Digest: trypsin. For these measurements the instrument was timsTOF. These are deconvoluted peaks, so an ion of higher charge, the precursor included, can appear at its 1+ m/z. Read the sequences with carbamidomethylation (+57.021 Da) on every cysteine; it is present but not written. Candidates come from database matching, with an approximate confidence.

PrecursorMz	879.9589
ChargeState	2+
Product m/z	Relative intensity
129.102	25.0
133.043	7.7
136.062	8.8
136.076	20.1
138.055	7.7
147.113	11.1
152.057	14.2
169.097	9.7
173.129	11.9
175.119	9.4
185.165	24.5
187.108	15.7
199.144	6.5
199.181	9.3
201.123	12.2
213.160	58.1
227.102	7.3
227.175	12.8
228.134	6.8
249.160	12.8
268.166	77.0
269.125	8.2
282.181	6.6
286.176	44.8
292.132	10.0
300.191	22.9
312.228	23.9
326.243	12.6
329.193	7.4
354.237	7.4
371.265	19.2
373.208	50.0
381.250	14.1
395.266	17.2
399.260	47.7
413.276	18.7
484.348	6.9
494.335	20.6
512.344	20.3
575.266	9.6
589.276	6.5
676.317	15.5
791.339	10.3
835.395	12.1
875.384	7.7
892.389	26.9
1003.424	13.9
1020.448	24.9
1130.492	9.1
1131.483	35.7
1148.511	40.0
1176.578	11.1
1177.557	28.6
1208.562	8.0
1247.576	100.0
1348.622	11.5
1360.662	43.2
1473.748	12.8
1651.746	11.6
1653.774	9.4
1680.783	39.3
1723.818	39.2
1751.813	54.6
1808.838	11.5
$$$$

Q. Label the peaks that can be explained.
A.
ion	m/z
y1 +K	147.113
y3 +PE	373.208
y5 +SD	575.266
y6 +T	676.317
y7 +D	791.339
y8 +T	892.389
y9 +Q	1020.448
y10 +Q	1148.511
y11 +V	1247.576
y12 +I	1360.662
y13 +L	1473.748
b2 +VS	187.108
b3 +V	286.176
b4 +L	399.260
b5 +I	512.344
y1-18	129.102
y9-17	1003.424
y10-18	1130.492
y10-17	1131.483
b2-18	169.097
b3-18	268.166
b4-18	381.250
b5-18	494.335
a4	371.265
a5	484.348
internal VL-28	185.165
internal LI-28	199.181
internal VL	213.160
internal PE	227.102
internal LI	227.175
internal VQ	228.134
internal SVL-18	282.181
internal SVL	300.191
internal VLI	326.243
internal SVLI	413.276

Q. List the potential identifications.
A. VSVLIVQQTDTSDPEK, 99%